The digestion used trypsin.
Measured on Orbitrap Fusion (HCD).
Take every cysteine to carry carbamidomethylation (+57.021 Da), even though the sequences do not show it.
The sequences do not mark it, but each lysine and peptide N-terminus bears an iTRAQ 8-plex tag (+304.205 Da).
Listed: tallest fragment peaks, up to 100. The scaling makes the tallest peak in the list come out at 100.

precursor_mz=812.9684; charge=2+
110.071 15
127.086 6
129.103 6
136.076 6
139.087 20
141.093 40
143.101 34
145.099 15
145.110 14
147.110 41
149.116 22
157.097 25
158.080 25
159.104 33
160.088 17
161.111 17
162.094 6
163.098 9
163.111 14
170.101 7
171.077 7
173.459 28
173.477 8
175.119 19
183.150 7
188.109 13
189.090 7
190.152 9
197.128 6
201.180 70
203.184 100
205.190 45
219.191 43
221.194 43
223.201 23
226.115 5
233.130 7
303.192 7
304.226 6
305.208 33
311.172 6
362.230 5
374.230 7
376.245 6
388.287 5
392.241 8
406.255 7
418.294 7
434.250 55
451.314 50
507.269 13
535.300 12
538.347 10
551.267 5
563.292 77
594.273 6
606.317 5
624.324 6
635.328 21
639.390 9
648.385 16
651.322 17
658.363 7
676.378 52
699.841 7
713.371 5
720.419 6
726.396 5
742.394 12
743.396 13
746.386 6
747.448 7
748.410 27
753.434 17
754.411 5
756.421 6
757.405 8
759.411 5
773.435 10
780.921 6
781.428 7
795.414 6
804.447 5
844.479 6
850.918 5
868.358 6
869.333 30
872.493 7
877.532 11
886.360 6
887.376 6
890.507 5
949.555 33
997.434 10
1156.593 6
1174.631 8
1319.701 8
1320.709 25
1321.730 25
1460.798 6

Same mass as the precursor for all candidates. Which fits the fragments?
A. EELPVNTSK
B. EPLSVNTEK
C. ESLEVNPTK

Best fit: A
Matched b and y ions by option: 11 for A, 3 for B and 3 for C.

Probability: 0.99
Fragment matches: whole tag 305.208 | a1 406.255 | b1 434.250 | y1 451.314 | a2 535.300 | y2 538.347 | b2 563.292 | y3 639.390 | a3 648.385 | b3-H2O 658.363 | b3 676.378 | y4 753.434 | b4 773.435 | parent-NH3 2+ 804.447 | b5 872.493 | y6 949.555 | b8-H2O 1156.593 | b8 1174.631